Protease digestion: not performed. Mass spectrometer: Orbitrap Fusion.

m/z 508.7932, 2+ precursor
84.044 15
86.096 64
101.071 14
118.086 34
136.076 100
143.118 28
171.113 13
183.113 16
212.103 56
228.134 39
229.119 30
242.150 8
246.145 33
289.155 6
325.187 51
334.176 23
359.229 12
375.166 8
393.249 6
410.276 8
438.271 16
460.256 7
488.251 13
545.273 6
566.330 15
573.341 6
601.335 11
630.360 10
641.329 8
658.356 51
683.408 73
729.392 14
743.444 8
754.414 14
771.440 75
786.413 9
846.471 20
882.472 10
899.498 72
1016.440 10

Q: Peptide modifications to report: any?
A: No modification to report.

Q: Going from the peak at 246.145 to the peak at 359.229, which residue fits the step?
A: gap=113.084; residue=leucine or isoleucine (L/I); residue mass=113.084

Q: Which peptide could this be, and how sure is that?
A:
#1 GLYPNLIQV (confident)

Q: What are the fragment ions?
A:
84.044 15 Imm-Q-NH3
86.096 64 Imm-L/I
101.071 14 Imm-Q
118.086 34 y1
136.076 100 Imm-Y
143.118 28 a2
171.113 13 b2
183.113 16 ?
212.103 56 internal-PN
228.134 39 y2-H2O
229.119 30 y2-NH3
242.150 8 internal-IQ
246.145 33 y2
289.155 6 ?
325.187 51 internal-PNL
334.176 23 b3
359.229 12 y3
375.166 8 internal-YPN
393.249 6 ?
410.276 8 ?
438.271 16 internal-PNLI
460.256 7 ?
488.251 13 internal-LYPN
545.273 6 b5
566.330 15 internal-PNLIQ
573.341 6 ?
601.335 11 ?
630.360 10 a6
641.329 8 b6-NH3
658.356 51 b6
683.408 73 y6
729.392 14 ?
743.444 8 a7
754.414 14 b7-NH3
771.440 75 b7
786.413 9 ?
846.471 20 y7
882.472 10 b8-NH3
899.498 72 b8
1016.440 10 ?